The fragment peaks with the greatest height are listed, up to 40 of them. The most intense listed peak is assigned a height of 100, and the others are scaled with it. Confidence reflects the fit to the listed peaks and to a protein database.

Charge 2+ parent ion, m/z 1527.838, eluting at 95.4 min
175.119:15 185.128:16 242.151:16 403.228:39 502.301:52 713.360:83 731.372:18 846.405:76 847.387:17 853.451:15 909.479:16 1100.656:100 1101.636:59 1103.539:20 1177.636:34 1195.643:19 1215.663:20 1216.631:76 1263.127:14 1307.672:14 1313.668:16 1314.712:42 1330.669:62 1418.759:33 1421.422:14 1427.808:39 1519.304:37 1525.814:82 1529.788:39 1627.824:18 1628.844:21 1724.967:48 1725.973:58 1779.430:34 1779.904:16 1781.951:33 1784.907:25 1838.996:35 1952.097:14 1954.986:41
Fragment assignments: 403.228 y4; 502.301 y5; 1100.656 y10; 1215.663 y11; 1427.808 y13; 1724.967 y16; 1952.097 y18; 731.372 b7; 846.405 b8; 1103.539 b11; 1216.631 b12; 1330.669 b13; 1627.824 b16; 1954.986 b19; 713.360 b7-H2O; 1519.304 precursor-NH3^2; 242.151 QI internal; 1725.973 y16 isotope
Rank 1: KAMEGTIDGSLINPTVIVDPFQILVAANK, probability 90%
PTMs: none
Monoisotopic mass: 3053.6471 Da
Backbone bonds with an ion: 10 of 28
Protein: EKC/KEOPS complex subunit TPRKB (TPRKB, Q9Y3C4)
Protein positions: 32-60
Organism: Homo sapiens
Precursor neutral mass: 3053.661 Da

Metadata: The sample under study is from Homo sapiens. Sample conditions: extract: whole proteome; method: triplex SILAC (light/medium/heavy), basic reversed-phase fractionation, Q Exactive; silac mix: light DMSO, medium lenalidomide 1 uM, heavy lenalidomide 10 uM; fraction: 09. Digested with trypsin. The spectra were recorded with HCD fragmentation.